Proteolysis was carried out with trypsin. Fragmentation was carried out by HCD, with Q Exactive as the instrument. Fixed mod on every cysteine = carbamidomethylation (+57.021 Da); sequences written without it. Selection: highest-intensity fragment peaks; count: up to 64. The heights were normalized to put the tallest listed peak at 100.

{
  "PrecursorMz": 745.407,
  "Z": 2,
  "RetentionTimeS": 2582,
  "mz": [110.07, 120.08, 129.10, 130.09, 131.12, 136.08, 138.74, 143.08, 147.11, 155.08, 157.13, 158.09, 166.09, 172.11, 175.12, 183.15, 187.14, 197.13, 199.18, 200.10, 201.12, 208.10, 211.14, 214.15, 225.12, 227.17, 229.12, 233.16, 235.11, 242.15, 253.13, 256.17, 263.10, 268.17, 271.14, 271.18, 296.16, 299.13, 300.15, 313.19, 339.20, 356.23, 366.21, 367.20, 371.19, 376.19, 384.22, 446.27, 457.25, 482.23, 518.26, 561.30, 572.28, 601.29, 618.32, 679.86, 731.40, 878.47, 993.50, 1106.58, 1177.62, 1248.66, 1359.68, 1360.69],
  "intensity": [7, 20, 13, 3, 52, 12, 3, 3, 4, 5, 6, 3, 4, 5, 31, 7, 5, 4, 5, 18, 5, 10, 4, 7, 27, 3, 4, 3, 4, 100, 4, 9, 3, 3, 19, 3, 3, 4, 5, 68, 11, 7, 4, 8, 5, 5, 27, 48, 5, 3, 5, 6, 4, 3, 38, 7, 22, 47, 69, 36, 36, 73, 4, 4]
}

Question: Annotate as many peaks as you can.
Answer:
120.08,imm F
143.08,AA internal
158.09,y1-NH3+
172.11,QA-CO internal
175.12,y1+
200.10,QA internal
201.12,ID-CO internal
214.15,a2+
225.12,b2-NH3+
229.12,ID internal
235.11,DF-CO internal
242.15,b2+
256.17,AAI internal
263.10,DF internal
271.14,QAA internal
271.18,y2-NH3+
296.16,b3-NH3+
300.15,AID internal
313.19,b3+
356.23,a4+
366.21,b4-H2O+
367.20,b4-NH3+
371.19,AAID internal
376.19,IDF internal
384.22,b4+
446.27,y4+
561.30,y5+
601.29,y6-NH3+
618.32,y6+
679.86,y13-H2O++
731.40,y7+
878.47,y8+
993.50,y9+
1106.58,y10+
1177.62,y11+
1248.66,y12+
1359.68,y13-NH3+
1360.69,y13-NH3+ isotope

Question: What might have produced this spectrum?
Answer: IQAAIDFIGDSAIR (confident)

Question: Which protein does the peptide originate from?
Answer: Carbamate kinase (ROSINTL182_08148, C7GDZ6), residues 283 to 296; the same sequence is also encoded elsewhere (other genes: 1).